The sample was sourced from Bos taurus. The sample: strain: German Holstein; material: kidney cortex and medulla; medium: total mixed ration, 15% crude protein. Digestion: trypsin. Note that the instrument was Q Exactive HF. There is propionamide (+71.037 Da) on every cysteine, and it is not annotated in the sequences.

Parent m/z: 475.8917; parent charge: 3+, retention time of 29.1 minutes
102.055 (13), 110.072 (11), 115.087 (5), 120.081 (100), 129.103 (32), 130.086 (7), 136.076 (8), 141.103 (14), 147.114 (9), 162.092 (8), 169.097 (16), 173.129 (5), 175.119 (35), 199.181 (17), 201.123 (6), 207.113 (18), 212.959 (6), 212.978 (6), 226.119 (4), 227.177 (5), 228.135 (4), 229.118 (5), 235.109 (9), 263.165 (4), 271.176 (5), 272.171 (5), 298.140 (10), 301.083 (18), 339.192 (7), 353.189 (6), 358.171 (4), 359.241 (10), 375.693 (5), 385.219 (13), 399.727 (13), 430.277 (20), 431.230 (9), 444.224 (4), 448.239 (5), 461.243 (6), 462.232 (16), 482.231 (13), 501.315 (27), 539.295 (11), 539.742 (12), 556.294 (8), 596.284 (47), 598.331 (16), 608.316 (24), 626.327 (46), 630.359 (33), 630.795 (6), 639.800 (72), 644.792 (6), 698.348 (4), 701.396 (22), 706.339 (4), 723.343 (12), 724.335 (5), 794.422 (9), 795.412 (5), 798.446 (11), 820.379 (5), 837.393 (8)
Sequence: FSLDRESEGTER - very high
Calculated monoisotopic mass: 1424.6532 Da
Precursor error: +0.1 ppm
Intensity explained: 38%
Bonds covered: 6 of 11
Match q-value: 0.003
Protein: Acyl-coenzyme A diphosphatase NUDT19 (NUDT19, A0A3Q1M899)
Location: 279-290
Neutral mass: 1424.653 Da
Residues the ladder does not order: R5-E8, G9-E11
Annotated peaks:
mz,ion
120.081,imm F
639.800,y11++
596.284,y10++
175.119,y1
207.113,a2
462.232,y4
482.231,y8++
102.055,imm E
539.742,y9++
235.109,b2
630.795,y11-H2O++
444.224,y4-H2O
Probable second peptide in the scan: RVEPGSPAEAAALR (3+, m/z 475.26): y3 359.241, b3 385.219, y4 430.277, y5 501.315, b5 539.295, b6 626.327, y6 630.359, y7 701.396, b8 794.422, y8 798.446